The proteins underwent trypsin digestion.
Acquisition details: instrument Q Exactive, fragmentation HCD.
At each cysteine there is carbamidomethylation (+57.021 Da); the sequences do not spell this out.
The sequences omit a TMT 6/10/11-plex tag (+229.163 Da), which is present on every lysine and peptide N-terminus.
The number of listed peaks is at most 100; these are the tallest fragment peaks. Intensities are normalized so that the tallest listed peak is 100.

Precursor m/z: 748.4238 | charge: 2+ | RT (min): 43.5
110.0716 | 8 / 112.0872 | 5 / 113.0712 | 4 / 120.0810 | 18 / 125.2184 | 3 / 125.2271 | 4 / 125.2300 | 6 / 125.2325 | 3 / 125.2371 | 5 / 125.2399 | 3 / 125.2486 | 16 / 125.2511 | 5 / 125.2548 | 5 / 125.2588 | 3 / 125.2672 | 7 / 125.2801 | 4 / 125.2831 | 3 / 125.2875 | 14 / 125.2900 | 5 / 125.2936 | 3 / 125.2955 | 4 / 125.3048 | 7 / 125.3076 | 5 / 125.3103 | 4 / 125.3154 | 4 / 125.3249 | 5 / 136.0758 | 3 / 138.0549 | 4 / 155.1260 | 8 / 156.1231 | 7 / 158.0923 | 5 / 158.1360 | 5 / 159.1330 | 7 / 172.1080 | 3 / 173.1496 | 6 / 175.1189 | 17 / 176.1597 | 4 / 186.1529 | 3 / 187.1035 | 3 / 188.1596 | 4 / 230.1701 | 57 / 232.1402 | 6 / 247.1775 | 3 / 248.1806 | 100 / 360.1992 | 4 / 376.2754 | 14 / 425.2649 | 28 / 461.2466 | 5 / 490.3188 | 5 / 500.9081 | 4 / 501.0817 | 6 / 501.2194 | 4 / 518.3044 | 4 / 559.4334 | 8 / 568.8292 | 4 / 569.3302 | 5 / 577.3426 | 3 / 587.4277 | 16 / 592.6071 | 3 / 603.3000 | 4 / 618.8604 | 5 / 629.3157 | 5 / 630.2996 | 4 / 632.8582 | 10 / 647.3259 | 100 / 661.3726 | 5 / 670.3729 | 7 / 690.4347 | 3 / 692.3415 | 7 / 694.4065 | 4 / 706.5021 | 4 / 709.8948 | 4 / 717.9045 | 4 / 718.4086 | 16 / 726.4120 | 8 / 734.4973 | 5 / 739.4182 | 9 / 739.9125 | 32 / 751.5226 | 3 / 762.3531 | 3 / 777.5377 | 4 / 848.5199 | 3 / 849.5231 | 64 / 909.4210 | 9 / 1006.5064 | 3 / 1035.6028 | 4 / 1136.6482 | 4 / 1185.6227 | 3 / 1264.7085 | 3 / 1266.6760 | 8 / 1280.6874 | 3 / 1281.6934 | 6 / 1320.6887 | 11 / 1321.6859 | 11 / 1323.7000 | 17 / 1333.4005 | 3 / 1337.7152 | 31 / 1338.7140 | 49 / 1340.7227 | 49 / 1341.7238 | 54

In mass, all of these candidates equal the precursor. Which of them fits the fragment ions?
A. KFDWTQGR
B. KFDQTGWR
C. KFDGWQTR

Option A. b and y ions matched: 17 for A, 8 for B and 8 for C.

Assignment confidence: confident, 99%
Peak annotations: Imm-R-NH3 (112.0872); Imm-F (120.0810); y(1)-NH3 (158.0923); y(1) (175.1189); tag ion (230.1701); y(2) (232.1402); y(3) (360.1992); y(4) (461.2466); b(4)²⁺ (518.3044); a(1) (559.4334); b(5)²⁺ (568.8292); b(5)²⁺ M+1 (569.3302); b(1) (587.4277); y(5)-H2O (629.3157); y(5)-NH3 (630.2996); b(6)²⁺ (632.8582); y(5) (647.3259); b(7)²⁺ (661.3726); a(2) (706.5021); b(2) (734.4973); p-H2O²⁺ (739.4182); p-NH3²⁺ (739.9125); y(6) (762.3531); b(3) (849.5231); y(7) (909.4210); b(4) (1035.6028); b(5) (1136.6482); b(6) (1264.7085)